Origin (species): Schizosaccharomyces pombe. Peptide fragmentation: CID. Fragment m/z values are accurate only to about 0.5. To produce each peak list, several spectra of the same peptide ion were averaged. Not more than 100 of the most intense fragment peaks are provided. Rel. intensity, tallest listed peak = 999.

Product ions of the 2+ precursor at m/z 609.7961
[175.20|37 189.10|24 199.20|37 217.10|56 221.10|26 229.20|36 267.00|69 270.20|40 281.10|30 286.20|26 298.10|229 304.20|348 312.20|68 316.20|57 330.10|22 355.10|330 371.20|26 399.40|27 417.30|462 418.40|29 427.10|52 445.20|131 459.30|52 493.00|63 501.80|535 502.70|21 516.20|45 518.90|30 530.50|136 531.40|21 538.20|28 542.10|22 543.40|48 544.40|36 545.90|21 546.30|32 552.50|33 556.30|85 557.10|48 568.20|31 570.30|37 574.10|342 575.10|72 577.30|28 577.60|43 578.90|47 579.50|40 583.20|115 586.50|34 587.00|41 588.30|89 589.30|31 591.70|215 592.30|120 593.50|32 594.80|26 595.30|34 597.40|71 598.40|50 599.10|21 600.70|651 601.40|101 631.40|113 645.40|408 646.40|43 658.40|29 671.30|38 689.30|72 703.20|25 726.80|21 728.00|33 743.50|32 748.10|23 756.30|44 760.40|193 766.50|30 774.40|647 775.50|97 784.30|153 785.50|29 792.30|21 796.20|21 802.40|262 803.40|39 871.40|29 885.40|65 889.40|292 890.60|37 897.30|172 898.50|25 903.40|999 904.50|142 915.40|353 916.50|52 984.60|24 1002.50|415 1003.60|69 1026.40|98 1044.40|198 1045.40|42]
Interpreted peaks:
175.20	y1 +R
304.20	y2 +E
417.30	y3 +L
530.50	y4 +I
645.40	y5 +D
774.40	y6 +E
903.40	y7 +E
1002.50	y8 +V
501.80	y8^2+
217.10	b2 +DT
316.20	b3 +V
445.20	b4 +E
574.10	b5 +E
689.30	b6 +D
802.40	b7 +I
915.40	b8 +L
1044.40	b9 +E
286.20	y2-18
885.40	y7-18
984.60	y8-18
298.10	b3-18
427.10	b4-18
556.30	b5-18
671.30	b6-18
784.30	b7-18
1026.40	b9-18
189.10	a2
600.70	parent-18^2+
418.40	y3 13C
531.40	y4 13C
575.10	b5 13C
646.40	y5 13C
775.50	y6 13C
803.40	b7 13C
904.50	y7 13C
916.50	b8 13C
1003.60	y8 13C
1045.40	b9 13C
Likeliest peptide: DTVEEDILER
Est. probability: 99%
Elemental formula: C50H83N13O22
Share of listed intensity explained: 68%
Protein: Chromodomain helicase hrp1 (hrp1, Q9US25)
Taxon: Schizosaccharomyces pombe